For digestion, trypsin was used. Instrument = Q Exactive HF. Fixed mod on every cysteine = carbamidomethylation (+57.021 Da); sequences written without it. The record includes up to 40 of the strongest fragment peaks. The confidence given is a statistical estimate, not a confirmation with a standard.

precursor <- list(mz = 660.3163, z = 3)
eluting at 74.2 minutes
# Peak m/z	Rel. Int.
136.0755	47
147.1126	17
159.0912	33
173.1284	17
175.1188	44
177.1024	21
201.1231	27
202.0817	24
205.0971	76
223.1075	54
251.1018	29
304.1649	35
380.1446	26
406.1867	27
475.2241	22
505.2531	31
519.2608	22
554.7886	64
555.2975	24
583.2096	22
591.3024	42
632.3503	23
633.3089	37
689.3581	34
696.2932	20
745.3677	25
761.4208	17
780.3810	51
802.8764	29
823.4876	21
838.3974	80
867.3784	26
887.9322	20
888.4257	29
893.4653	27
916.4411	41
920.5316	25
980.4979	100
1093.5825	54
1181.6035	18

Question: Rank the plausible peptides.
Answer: FGVADSDGHLSLFQVACR
Certainty: 0.90
Lower-ranked matches: none found

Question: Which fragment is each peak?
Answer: 173.1284: int. LS-CO, 175.1188: y1, 177.1024: a2, 201.1231: int. LS, 205.0971: b2, 304.1649: b3, 406.1867: y3, 505.2531: y4, 633.3089: y5, 745.3677: y13²⁺, 780.3810: y6, 802.8764: y14²⁺, 838.3974: y15²⁺, 887.9322: y16²⁺, 893.4653: y7, 916.4411: y17²⁺, 980.4979: y8, 1093.5825: y9